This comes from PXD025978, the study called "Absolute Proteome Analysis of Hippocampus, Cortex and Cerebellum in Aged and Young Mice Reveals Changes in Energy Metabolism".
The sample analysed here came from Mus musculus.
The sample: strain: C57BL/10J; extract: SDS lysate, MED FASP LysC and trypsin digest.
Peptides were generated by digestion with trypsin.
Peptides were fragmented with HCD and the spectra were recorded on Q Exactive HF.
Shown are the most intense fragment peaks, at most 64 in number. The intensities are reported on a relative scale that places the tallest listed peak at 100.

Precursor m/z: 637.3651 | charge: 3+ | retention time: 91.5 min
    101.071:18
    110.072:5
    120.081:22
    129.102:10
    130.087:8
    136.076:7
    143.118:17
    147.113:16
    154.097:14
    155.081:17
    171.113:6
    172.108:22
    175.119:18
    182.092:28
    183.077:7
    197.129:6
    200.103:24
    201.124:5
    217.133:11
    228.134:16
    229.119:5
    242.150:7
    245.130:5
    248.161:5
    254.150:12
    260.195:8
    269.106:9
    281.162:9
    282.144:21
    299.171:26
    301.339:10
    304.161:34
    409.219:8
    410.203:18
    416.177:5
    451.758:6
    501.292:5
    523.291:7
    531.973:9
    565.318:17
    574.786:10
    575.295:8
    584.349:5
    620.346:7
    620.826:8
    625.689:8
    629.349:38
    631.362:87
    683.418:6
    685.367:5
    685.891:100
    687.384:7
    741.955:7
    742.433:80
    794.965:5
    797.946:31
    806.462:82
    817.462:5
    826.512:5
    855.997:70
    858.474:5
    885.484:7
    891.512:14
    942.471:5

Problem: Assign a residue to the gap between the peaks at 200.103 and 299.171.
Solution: The gap amounts to 99.068; the matching residue is valine (V) at residue mass 99.068.

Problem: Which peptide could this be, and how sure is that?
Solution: {"QAVQILQQVTVRLEER": 0.99}

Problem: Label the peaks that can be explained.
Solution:
- 101.071: a1
- 143.118: int(AV-28)
- 171.113: int(AV)
- 172.108: a2
- 175.119: y1
- 182.092: b2-18
- 183.077: b2-17
- 200.103: b2
- 201.124: int(VT)
- 228.134: int(VQ)
- 242.150: int(QI)
- 281.162: b3-18
- 282.144: b3-17
- 299.171: b3
- 304.161: y2
- 409.219: b4-18
- 410.203: b4-17
- 416.177: y3-17
- 451.758: y7^2
- 501.292: y8^2
- 523.291: b5-17
- 565.318: y9^2
- 620.346: y10-18^2
- 629.349: y10^2
- 631.362: precursor-18^3
- 685.367: y5-17
- 685.891: y11^2
- 742.433: y12^2
- 794.965: b14-18^2
- 797.946: y13-17^2
- 806.462: y13^2
- 855.997: y14^2
- 885.484: y7-17
- 891.512: y15^2